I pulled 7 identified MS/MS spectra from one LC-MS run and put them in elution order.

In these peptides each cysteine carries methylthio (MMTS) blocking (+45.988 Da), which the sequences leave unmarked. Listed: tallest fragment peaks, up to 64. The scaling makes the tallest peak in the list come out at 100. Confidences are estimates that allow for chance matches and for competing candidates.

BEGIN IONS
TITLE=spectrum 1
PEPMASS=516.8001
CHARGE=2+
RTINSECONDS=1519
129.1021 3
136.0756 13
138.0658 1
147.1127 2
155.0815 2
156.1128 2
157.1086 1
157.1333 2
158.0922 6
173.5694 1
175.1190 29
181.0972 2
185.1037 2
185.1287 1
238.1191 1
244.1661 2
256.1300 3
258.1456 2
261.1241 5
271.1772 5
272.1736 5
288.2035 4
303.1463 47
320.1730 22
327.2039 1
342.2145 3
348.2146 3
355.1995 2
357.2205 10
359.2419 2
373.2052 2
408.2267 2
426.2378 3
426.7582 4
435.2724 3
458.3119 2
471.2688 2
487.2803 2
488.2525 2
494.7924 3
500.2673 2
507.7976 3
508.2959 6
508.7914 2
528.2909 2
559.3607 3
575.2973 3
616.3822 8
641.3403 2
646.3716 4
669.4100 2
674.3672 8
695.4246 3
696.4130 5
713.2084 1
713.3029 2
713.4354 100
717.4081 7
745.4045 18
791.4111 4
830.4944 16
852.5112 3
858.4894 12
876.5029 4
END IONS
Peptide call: YRPGTVALR
Confidence in the match: 99%
Identified fragments:
713.4354: y7
303.1463: b2-NH3
175.1190: y1
320.1730: b2
745.4045: b7
830.4944: a8
136.0756: imm(Y)
858.4894: b8
357.2205: y7²⁺
674.3672: b6
616.3822: y6
717.4081: a7
508.2959: parent-NH3²⁺
158.0922: y1-NH3
696.4130: y7-NH3
271.1772: y2-NH3
646.3716: a6
426.7582: y8-NH3²⁺
288.2035: y2
256.1300: int. PGT
507.7976: parent-H2O²⁺
348.2146: y7-H2O²⁺
575.2973: b5
559.3607: y5
435.2724: y8²⁺
426.2378: int. PGTVA
342.2145: y3-NH3
695.4246: y7-H2O
852.5112: y8-NH3
373.2052: b7²⁺
359.2419: y3
155.0815: int. PG
458.3119: y4
157.1333: int. AL-CO
355.1995: int. PGTV
258.1456: int. GTV
238.1191: int. PGT-H2O
157.1086: y1-H2O
185.1287: int. AL

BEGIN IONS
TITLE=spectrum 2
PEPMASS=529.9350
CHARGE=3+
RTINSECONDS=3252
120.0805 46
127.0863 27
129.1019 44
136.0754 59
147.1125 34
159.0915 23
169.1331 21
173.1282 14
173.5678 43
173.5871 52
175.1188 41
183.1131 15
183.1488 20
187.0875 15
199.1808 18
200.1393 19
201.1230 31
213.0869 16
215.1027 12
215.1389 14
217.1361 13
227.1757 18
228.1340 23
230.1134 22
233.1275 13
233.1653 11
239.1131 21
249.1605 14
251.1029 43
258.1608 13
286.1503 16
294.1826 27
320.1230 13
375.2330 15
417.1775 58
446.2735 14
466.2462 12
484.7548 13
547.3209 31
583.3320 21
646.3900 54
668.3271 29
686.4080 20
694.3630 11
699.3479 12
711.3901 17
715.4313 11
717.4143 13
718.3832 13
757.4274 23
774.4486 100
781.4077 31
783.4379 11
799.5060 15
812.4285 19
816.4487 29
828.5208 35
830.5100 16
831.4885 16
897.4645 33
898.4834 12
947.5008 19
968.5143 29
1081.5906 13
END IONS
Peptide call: VDEYLAWQHTGLR
Confidence in the match: 99%
Identified fragments:
136.0754: imm(Y)
175.1188: y1
897.4645: y7
968.5143: y8
159.0915: imm(W)
583.3320: y5
711.3901: y6
446.2735: y4
484.7548: y8²⁺
1081.5906: y9
215.1027: b2
694.3630: y6-NH3

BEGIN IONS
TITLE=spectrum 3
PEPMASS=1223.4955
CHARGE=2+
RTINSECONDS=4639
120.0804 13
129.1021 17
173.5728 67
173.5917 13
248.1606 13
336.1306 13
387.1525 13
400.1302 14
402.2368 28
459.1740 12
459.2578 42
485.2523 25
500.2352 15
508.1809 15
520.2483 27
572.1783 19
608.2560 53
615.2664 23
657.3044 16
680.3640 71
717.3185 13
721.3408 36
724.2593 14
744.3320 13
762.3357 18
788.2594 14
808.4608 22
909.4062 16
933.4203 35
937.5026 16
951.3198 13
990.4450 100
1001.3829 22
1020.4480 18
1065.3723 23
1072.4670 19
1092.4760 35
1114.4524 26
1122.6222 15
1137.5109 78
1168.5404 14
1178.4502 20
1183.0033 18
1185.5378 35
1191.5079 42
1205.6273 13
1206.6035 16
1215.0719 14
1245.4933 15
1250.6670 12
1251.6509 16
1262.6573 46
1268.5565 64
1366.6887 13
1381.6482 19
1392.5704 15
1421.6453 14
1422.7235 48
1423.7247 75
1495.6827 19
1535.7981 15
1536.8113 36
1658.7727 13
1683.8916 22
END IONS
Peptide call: DM(ox)HGDSEYNIMFGPDICGPGTK
Confidence in the match: 99%
Identified fragments:
990.4450: y10
1137.5109: y11
1268.5565: y12
608.2560: y6
459.2578: y5
1191.5079: parent-CH4SO²⁺
721.3408: y7
1092.4760: y20²⁺
933.4203: y9
402.2368: y4
1114.4524: b10-CH4SO
1065.3723: b9
1178.4502: b10
1495.6827: y14
572.1783: b5
1381.6482: y13
129.1021: y1-H2O
1245.4933: b11-CH4SO
508.1809: b5-CH4SO
400.1302: b3
724.2593: b7-CH4SO
788.2594: b7
120.0804: imm(F)
336.1306: b3-CH4SO
951.3198: b8
248.1606: y2
Looks chimeric with: GVDDLDFFIGDEAIEKPTYATK, 2+, precursor 1222.60. Ions: b4 387.1525, b5 500.2352, b6 615.2664, y6 680.3640, b7 762.3357, y7 808.4608, b8 909.4062, y8 937.5026, y11 1250.6670, y13 1422.7235, y14 1535.7981

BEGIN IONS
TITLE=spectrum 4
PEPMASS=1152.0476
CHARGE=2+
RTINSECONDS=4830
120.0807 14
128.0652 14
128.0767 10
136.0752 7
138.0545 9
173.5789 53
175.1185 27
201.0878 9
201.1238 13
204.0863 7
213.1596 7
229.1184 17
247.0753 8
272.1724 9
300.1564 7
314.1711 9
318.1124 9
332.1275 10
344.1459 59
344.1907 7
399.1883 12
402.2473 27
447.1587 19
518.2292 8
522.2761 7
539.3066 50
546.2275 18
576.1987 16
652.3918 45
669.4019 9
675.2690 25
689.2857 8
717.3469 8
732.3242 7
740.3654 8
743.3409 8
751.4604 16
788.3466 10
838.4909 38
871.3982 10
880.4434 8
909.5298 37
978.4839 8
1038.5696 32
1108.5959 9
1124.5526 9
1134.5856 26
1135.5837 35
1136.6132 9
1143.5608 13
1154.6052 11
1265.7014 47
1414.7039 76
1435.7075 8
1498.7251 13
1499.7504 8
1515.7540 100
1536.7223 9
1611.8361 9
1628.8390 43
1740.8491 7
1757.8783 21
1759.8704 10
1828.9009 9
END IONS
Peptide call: VEDMAELTCLNEASVLHNLR
Confidence in the match: 99%
Identified fragments:
1515.7540: y13
1414.7039: y12
344.1459: b3
539.3066: y4
1265.7014: y11
652.3918: y5
1628.8390: y14
838.4909: y7
909.5298: y8
1135.5837: y10-NH3
1038.5696: y9
175.1185: y1
402.2473: y3
675.2690: b6
1757.8783: y15
447.1587: int. EDMA
546.2275: b5
229.1184: b2
751.4604: y6
201.1238: a2
1498.7251: y13-NH3
332.1275: int. MAE
871.3982: b8-H2O
788.3466: b7
318.1124: int. DMA
201.0878: int. AE
314.1711: int. AEL
1828.9009: y16
247.0753: int. DM
518.2292: a5
213.1596: int. VL
1740.8491: y15-NH3
522.2761: y4-NH3

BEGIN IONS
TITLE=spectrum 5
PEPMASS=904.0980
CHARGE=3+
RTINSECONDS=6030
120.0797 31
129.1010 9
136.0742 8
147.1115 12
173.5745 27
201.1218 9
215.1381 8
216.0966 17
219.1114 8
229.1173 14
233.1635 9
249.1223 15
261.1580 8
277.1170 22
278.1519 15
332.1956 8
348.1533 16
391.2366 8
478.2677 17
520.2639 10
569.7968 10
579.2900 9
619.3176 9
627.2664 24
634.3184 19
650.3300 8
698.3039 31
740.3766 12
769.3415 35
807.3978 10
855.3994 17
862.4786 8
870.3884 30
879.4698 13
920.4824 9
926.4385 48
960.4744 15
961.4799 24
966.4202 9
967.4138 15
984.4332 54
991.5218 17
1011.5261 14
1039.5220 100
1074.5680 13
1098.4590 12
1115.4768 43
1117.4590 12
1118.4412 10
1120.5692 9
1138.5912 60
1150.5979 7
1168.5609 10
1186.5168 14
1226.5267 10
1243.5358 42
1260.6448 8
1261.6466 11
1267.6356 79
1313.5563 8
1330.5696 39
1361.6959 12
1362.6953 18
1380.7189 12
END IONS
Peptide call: FEALAAHDALVELSGAMNTAACSLMK
Confidence in the match: 99%
Identified fragments:
1039.5220: b10
1267.6356: b12
1138.5912: b11
984.4332: y9
926.4385: b9
1115.4768: y10
1243.5358: y12
1330.5696: y13
769.3415: y7
120.0797: imm(F)
698.3039: y6
870.3884: y8
627.2664: y5
277.1170: b2
634.3184: b12²⁺
1362.6953: b13-H2O
216.0966: int. NT
855.3994: b8
478.2677: y4
348.1533: b3
967.4138: y9-NH3
278.1519: y2
249.1223: a2
1186.5168: y11
229.1173: int. VE
1011.5261: a10
1098.4590: y10-NH3
740.3766: b7
147.1115: y1
1380.7189: b13
520.2639: b10²⁺
569.7968: b11²⁺
129.1010: y1-H2O
1120.5692: b11-H2O
201.1218: int. LS
966.4202: y9-H2O
1313.5563: y13-NH3
391.2366: y3

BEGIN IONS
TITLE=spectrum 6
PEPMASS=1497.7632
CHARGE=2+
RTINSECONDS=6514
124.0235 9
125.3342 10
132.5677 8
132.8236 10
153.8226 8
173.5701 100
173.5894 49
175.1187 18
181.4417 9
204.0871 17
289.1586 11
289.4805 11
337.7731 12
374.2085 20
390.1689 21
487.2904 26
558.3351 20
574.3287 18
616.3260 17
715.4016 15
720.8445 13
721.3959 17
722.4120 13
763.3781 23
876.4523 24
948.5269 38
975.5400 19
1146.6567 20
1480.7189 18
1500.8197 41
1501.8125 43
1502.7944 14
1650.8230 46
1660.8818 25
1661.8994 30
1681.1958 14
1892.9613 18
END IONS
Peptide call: LM(ox)EPIYLVEIQCPEQVVGGIYGVLNR
Confidence in the match: 90%
Identified fragments:
1501.8125: y14 iso1
1500.8197: y14
948.5269: y9
487.2904: int. PIYL
876.4523: b7
763.3781: b6
390.1689: b3
374.2085: int. PIY
558.3351: y5
1146.6567: y11
975.5400: b8
175.1187: y1
721.3959: y6
715.4016: int. PIYLVE
289.1586: y2

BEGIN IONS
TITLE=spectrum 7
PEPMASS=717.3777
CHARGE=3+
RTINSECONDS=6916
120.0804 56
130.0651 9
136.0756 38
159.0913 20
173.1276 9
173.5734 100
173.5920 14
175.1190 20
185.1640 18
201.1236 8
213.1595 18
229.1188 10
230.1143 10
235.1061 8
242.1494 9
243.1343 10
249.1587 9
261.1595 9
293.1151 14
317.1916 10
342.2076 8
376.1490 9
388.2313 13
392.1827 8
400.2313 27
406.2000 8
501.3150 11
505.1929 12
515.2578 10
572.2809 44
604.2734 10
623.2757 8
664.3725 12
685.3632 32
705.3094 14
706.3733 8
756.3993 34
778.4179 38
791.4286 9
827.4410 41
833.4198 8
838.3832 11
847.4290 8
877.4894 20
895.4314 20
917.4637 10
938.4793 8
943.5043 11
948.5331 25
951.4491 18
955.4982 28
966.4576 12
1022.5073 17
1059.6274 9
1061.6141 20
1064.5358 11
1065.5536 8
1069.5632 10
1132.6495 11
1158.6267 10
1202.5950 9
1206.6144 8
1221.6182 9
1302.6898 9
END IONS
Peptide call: ETYEVLLSFIQAALGDQPR
Confidence in the match: 99%
Identified fragments:
120.0804: imm(F)
572.2809: y5
827.4410: y8
136.0756: imm(Y)
756.3993: y7
685.3632: y6
955.4982: y9
400.2313: y3
175.1190: y1
505.1929: b4-H2O
1064.5358: b9-H2O
917.4637: b8-H2O
515.2578: y4
242.1494: int. ALG
1302.6898: y12
376.1490: b3-H2O
938.4793: y9-NH3
392.1827: int. YEV

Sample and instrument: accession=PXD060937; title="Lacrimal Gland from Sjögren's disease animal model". Taxon: Mus musculus. The digestion used trypsin. Fragment spectra were generated by HCD and measured on Orbitrap Fusion ETD.